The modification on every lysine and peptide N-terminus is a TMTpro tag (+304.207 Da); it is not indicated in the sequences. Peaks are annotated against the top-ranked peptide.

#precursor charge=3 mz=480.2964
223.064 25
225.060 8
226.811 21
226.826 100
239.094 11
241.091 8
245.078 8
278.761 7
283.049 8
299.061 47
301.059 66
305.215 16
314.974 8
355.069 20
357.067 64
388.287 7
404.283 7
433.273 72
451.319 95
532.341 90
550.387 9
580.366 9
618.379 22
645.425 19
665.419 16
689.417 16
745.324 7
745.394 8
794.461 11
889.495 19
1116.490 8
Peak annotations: 305.215 [whole tag]; 433.273 [b1]; 451.319 [y1]; 532.341 [b2]; 550.387 [y2]; 645.425 [b3]; 665.419 [y3]; 794.461 [y4]; 889.495 [b5]
Hits: {"QVLEDVK": "near certain"}
Modifications: only the fixed ones; Formula: C52[13C]14H113N11[15N]4O19; Monoisotopic mass: 1437.8688 Da; Precursor error: -1.0 ppm; Matched intensity: 42%; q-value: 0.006; Protein match: Aminopeptidase N (pepN, Q6MK88); Protein's organism: Bdellovibrio bacteriovorus; Order not shown by the fragments: none

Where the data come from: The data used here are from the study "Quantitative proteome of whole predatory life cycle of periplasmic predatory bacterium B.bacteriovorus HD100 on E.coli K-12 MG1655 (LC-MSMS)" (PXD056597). Sample from Bdellovibrio bacteriovorus HD100. Conditions of this sample: strain: HD100 and K-12 MG1655; material: cell pellet; genotype: wild type; medium: Ca/HEPES buffer. The protein sample was treated with trypsin for digestion. Spectra from Orbitrap Fusion Lumos.